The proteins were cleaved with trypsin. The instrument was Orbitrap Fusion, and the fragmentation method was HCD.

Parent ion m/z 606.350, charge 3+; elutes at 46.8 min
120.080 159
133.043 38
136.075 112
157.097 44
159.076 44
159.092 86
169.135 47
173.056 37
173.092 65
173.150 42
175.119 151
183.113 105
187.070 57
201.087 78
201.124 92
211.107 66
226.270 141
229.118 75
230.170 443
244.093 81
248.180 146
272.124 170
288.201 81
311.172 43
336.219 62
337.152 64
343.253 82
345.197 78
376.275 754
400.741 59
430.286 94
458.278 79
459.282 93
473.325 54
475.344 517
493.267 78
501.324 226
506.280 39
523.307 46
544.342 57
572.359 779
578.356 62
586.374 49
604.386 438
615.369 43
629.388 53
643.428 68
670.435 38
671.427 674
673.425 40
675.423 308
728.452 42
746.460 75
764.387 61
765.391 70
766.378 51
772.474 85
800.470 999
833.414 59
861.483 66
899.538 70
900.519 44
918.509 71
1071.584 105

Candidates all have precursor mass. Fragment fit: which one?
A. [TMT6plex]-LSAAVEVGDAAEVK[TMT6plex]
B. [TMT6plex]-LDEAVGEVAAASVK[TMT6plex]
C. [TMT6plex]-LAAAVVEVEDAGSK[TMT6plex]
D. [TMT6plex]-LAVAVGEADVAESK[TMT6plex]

Which one? A, [TMT6plex]-LSAAVEVGDAAEVK[TMT6plex]. How many b and y ions does each candidate match? 15 for A, 4 for B, 2 for C and 2 for D.

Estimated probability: 0.99
Peak labels: [(157.097, "int(VG)"), (159.076, "int(SA)"), (173.056, "int(GD)"), (173.092, "int(AE-28)"), (187.070, "int(DA)"), (201.087, "int(AE)"), (201.124, "int(VE-28)"), (211.107, "int(VE-18)"), (229.118, "int(VE)"), (230.170, "whole tag"), (244.093, "int(GDA)"), (272.124, "int(VGD)"), (343.253, "b1"), (376.275, "y1"), (430.286, "b2"), (473.325, "a3"), (475.344, "y2"), (501.324, "b3"), (572.359, "b4"), (586.374, "y3-18"), (604.386, "y3"), (671.427, "b5"), (675.423, "y4"), (728.452, "y5-18"), (746.460, "y5"), (772.474, "a6"), (800.470, "b6"), (861.483, "y6"), (899.538, "b7"), (918.509, "y7"), (1071.584, "b9")]